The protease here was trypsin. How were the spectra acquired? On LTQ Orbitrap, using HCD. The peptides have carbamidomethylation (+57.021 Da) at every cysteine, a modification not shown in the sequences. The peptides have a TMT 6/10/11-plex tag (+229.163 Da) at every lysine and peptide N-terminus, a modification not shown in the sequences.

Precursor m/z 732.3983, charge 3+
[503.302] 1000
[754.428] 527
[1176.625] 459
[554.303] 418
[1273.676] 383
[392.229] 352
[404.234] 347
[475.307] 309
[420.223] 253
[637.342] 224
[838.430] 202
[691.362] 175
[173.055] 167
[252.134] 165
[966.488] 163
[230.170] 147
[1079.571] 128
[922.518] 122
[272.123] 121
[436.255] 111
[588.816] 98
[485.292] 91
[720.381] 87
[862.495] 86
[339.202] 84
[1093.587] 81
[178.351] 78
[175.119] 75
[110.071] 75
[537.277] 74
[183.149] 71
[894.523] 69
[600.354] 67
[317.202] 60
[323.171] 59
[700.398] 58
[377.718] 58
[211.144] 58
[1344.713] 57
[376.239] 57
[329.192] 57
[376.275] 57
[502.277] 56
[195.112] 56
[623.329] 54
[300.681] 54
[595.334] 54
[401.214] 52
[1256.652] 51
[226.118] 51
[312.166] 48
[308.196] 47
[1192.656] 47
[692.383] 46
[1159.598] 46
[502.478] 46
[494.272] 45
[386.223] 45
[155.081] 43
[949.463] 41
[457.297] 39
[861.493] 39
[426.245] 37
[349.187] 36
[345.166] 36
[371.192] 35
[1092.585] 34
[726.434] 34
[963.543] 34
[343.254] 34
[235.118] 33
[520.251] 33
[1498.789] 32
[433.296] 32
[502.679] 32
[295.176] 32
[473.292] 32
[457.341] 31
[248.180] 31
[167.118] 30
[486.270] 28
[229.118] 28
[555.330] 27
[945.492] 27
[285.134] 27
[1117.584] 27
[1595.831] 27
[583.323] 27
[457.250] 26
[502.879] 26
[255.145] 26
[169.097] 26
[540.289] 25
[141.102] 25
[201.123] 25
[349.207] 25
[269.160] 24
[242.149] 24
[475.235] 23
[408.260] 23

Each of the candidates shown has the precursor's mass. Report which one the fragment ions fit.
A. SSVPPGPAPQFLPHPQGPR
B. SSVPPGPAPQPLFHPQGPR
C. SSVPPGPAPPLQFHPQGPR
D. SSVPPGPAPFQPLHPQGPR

The answer is C.

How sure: very strong, 99%
What each peak is: imm(H) (110.07), internal PA-CO (141.10), internal PG (155.08), internal PP-CO (167.12), internal PA (169.10), y1 (175.12), internal PL-CO (183.15), internal PP (195.11), internal PL (211.14), internal PQ (226.12), cleaved tag (230.17), internal HP (235.12), internal LQ (242.15), internal PPG (252.13), y2-NH3 (255.15), internal FH (285.13), internal PPL (308.20), y3-NH3 (312.17), b1 (317.20), internal PGPA (323.17), y3 (329.19), internal PLQ (339.20), internal PPGP (349.19), a2 (376.24), b2-H2O (386.22), b2 (404.23), internal PPGPA (420.22), internal PPLQ (436.26), y4 (457.25), y8-NH3++ (475.24), a3 (475.31), b3-H2O (485.29), internal PLQF (486.27), b3 (503.30), y5-NH3 (537.28), y9++ (540.29), y5 (554.30), internal PPLQF (583.32), y10++ (588.82), b4 (600.35), internal PLQFH (623.33), y11++ (637.34), y6 (691.36), internal PPLQFH (720.38), a6 (726.43), b6 (754.43), y7 (838.43), a8 (894.52), b8 (922.52), y8-NH3 (949.46), y8 (966.49), y9 (1079.57), y10-NH3 (1159.60), y10 (1176.63), y11-NH3 (1256.65), y11 (1273.68), y12 (1344.71), y14 (1498.79), y15 (1595.83)